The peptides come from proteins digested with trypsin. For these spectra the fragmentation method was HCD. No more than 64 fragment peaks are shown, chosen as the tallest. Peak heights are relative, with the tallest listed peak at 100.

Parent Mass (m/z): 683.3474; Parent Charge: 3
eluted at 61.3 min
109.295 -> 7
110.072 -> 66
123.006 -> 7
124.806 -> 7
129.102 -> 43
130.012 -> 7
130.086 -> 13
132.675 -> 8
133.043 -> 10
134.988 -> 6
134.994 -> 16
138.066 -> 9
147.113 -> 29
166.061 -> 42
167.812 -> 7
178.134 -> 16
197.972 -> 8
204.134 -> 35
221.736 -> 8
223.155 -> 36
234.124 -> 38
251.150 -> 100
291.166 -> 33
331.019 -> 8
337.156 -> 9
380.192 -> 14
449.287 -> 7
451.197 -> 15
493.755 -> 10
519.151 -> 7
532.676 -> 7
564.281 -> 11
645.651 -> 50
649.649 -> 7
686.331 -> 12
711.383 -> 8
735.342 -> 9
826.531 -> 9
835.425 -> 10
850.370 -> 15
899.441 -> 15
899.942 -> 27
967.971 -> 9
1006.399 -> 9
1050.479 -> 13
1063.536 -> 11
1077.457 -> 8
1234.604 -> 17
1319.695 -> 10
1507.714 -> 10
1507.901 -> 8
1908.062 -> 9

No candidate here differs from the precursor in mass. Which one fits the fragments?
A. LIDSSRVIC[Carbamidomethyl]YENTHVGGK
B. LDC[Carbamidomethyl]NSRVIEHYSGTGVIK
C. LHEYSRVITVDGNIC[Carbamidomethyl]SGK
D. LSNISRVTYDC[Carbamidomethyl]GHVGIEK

Answer: C
Series b and y, matched ions: 3 for A, 2 for B, 12 for C and 3 for D.

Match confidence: 0.99
Ions assigned: 147.113 -> y1, 204.134 -> y2, 291.166 -> y3, 451.197 -> y4, 564.281 -> y5, 735.342 -> y7, 850.370 -> y8, 1050.479 -> y10, 899.441 -> y16 2+, 967.971 -> y17 2+, 645.651 -> y17 3+, 251.150 -> b2, 380.192 -> b3, 129.102 -> y1-H2O, 130.086 -> y1-NH3, 223.155 -> a2, 110.072 -> Imm-H, 133.043 -> Imm-C(cam), 899.942 -> y16 2+ isotope